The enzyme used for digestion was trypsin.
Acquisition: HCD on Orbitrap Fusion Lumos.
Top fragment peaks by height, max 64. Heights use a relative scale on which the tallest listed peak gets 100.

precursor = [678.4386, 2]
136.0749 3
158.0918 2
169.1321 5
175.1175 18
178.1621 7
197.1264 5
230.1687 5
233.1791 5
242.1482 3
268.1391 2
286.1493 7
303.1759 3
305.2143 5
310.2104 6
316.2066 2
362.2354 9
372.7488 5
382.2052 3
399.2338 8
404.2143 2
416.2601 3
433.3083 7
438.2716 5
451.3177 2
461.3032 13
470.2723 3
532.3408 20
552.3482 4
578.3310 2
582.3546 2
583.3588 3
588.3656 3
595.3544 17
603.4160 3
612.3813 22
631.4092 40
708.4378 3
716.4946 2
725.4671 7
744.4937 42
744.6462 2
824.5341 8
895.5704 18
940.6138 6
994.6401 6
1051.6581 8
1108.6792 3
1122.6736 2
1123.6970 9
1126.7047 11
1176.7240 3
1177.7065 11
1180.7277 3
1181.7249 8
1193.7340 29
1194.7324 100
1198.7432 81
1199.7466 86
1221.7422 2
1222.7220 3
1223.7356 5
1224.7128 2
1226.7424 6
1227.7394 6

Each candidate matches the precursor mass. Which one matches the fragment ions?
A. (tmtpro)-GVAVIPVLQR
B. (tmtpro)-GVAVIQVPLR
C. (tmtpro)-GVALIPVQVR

A, i.e. (tmtpro)-GVAVIPVLQR.

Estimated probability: 0.99
Fragment annotation: 744.49 -> b5, 631.41 -> b4, 612.38 -> y5, 532.34 -> b3, 175.12 -> y1, 895.57 -> y8, 595.35 -> y5-17, 461.30 -> b2, 362.24 -> b1, 824.53 -> y7, 399.23 -> y3-17, 433.31 -> a2, 725.47 -> y6, 286.15 -> y2-17, 940.61 -> b7, 994.64 -> y9, 310.21 -> int(VIP), 438.27 -> int(PVLQ), 305.21 -> intact tag, 416.26 -> y3, 303.18 -> y2, 603.42 -> a4, 708.44 -> y6-17, 158.09 -> y1-17, 716.49 -> a5